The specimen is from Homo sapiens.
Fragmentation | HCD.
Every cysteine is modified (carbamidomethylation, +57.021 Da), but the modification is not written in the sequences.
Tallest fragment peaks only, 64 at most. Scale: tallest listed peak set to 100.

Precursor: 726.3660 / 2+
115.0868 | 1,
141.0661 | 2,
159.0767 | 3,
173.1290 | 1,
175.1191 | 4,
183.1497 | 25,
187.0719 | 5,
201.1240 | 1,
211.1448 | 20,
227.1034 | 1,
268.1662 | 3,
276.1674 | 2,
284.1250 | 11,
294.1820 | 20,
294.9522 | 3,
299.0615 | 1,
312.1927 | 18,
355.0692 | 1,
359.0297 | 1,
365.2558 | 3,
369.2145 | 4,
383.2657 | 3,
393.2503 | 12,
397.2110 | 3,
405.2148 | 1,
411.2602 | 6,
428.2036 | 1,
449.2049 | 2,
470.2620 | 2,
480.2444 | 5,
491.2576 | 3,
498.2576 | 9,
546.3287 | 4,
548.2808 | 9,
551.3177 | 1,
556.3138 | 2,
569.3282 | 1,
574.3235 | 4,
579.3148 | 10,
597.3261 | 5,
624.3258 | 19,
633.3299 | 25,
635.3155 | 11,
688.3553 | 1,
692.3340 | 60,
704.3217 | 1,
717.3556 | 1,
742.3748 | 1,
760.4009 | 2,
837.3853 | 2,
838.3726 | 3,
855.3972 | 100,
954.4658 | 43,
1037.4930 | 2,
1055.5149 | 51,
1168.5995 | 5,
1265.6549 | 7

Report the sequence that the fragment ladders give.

Charge 2+ and m/z 726.3660 put the neutral mass of the precursor at 1450.717 Da.

y ladder as read from the C-terminus, with water plus a proton (19.018) as the base:
y1 175.1191: +156.1013 = R
y2 276.1674: +101.0483 = T
y4 491.2576: +215.0902 = maybe N + T, or Q + S; order not shown
y5 548.2808: +57.0232 = G
y6 635.3155: +87.0347 = S
y7 692.3340: +57.0185 = G
y8 855.3972: +163.0632 = Y
y9 954.4658: +99.0686 = V
y10 1055.5149: +101.0491 = T
y11 1168.5995: +113.0846 = L/I
y12 1265.6549: +97.0554 = P
The gap from the last y ion to the whole peptide (MH+) is 186.07, which corresponds to maybe W, or A + D, or E + G; order not shown

Start at 1.007 (a proton) and follow the b series from the N-terminus:
b(n) 187.0719: +186.0646 = maybe W, or A + D, or E + G; order not shown
b(n) 284.1250: +97.0531 = P
b(n) 397.2110: +113.0860 = L/I
b(n) 498.2576: +101.0466 = T
b(n) 597.3261: +99.0685 = V

From these steps alone: {186.0646}PLTVYGSG{215.0902}TR. Any L could be I.

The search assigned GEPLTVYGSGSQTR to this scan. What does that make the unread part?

- GE: calculated 186.064, observed 186.0646
- SQ: calculated 215.091, observed 215.0902
Its calculated mass is 1450.705 Da, and the precursor gives 1450.717.

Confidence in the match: very high
Explained peaks:
159.0767	a2
173.1290	internal-TV-CO
175.1191	y1
183.1497	internal-PL-CO
187.0719	b2
201.1240	internal-TV
211.1448	internal-PL
227.1034	internal-EP
276.1674	y2
284.1250	b3
294.1820	internal-PLT-H2O
312.1927	internal-PLT
369.2145	a4
397.2110	b4
411.2602	internal-PLTV
428.2036	y8^2
470.2620	a5
480.2444	b5-H2O
491.2576	y4
498.2576	b5
548.2808	y5
569.3282	a6
574.3235	internal-PLTVY
579.3148	b6-H2O
597.3261	b6
624.3258	y12-H2O^2
633.3299	y12^2
635.3155	y6
692.3340	y7
717.3556	p-H2O^2
742.3748	b7-H2O
837.3853	y8-H2O
838.3726	y8-NH3
855.3972	y8
954.4658	y9
1055.5149	y10
1168.5995	y11
1265.6549	y12